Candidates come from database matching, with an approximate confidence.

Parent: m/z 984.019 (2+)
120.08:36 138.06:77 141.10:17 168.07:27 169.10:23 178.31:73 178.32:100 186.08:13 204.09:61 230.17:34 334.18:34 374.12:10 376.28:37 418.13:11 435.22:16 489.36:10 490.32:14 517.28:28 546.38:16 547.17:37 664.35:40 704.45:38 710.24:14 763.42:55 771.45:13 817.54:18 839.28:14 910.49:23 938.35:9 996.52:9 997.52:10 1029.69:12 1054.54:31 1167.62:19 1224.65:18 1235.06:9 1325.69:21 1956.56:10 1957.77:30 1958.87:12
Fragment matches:
* 704.45 = y5
* 376.28 = y1
* 547.17 = b4
* 230.17 = cleaved tag
* 817.54 = y6
* 546.38 = y3
* 710.24 = b5
* 839.28 = b6
* 1029.69 = y8
* 418.13 = b3
* 489.36 = y2
* 938.35 = b7
Sequence: [Acetyl]-MDEEYEVIVLGTGLK[TMT6plex]
How sure: confident
Next best: none
Chemical formula: C85[13C]4H144N17[15N]O29S
Monoisotopic mass: 1966.0172 Da
Intensity explained: 23%
Bond coverage: 10 of 14
Neutral mass: 1966.023 Da
Order not shown by the fragments: M1-E3, I8-V9, G11-T12

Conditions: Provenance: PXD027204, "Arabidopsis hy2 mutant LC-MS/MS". The sample material stems from Arabidopsis thaliana. Sample conditions: strain: Col-4; material: seedlings; genotype: wild type; medium: half-strength Murashige and Skoog, 1% sucrose, agar; fraction: 5. Proteins were proteolysed with trypsin. Instrument and fragmentation method: Orbitrap Fusion Lumos, HCD.